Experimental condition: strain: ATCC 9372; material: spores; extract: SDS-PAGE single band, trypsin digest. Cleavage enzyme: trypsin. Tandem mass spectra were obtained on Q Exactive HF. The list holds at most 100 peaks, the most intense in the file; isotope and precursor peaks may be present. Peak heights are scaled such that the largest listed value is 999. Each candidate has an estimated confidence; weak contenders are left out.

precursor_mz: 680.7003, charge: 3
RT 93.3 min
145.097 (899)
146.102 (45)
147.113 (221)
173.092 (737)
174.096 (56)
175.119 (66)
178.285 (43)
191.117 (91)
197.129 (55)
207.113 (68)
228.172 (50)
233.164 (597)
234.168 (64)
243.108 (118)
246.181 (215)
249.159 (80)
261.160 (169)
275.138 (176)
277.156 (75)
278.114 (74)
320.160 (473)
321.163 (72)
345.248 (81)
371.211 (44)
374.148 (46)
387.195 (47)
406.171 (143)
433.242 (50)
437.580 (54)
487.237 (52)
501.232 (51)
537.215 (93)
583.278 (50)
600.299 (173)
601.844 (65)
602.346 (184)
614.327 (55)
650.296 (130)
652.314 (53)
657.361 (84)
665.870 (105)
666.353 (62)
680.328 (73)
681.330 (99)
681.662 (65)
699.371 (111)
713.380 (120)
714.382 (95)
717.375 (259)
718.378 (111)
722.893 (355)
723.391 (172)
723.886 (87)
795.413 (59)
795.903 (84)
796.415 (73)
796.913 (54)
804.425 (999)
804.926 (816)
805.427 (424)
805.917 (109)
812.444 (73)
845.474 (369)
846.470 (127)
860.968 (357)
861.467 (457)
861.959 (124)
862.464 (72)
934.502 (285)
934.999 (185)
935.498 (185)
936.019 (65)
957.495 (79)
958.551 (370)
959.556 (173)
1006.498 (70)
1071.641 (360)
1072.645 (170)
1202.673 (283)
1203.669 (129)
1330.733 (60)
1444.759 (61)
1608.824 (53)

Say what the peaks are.
m/z 147.113: y(1)
m/z 246.181: y(2)
m/z 345.248: y(3)
m/z 602.346: y(5)
m/z 717.375: y(6)
m/z 845.474: y(7)
m/z 958.551: y(8)
m/z 1071.641: y(9)
m/z 1202.673: y(10)
m/z 601.844: y(10)(2+)
m/z 1330.733: y(11)
m/z 665.870: y(11)(2+)
m/z 1444.759: y(12)
m/z 722.893: y(12)(2+)
m/z 804.425: y(13)(2+)
m/z 860.968: y(14)(2+)
m/z 934.502: y(15)(2+)
m/z 173.092: b(2)
m/z 320.160: b(3)
m/z 433.242: b(4)
m/z 228.172: y(2)-H2O
m/z 699.371: y(6)-H2O
m/z 657.361: y(11)-NH3(2+)
m/z 795.413: y(13)-H2O(2+)
m/z 795.903: y(13)-NH3(2+)
m/z 145.097: a(2)
m/z 233.164: internal-FI-CO
m/z 243.108: internal-NQ
m/z 249.159: internal-IY-CO
m/z 261.160: internal-FI
m/z 277.156: internal-IY
m/z 278.114: internal-YN
m/z 374.148: internal-NQM
m/z 406.171: internal-YNQ
m/z 501.232: internal-KDQE
m/z 537.215: internal-YNQM
m/z 146.102: a(2) isotope
m/z 174.096: b(2) isotope
m/z 234.168: internal-FI-CO isotope
m/z 321.163: b(3) isotope
m/z 718.378: y(6) isotope
m/z 723.391: y(12)(2+) isotope
m/z 804.926: y(13)(2+) isotope
m/z 805.427: y(13)(2+) 2nd isotope
m/z 846.470: y(7) isotope
m/z 861.467: y(14)(2+) isotope
m/z 934.999: y(15)(2+) isotope
m/z 935.498: y(15)(2+) 2nd isotope
m/z 959.556: y(8) isotope
m/z 1072.645: y(9) isotope
m/z 1203.669: y(10) isotope

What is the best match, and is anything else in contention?
TAFIYNQMLIKDQEVVK
Probability correct: 99%

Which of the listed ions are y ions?
y1, y2, y3, y5, y6, y7, y8, y9, y10, y11, y12, y13, y14 and y15.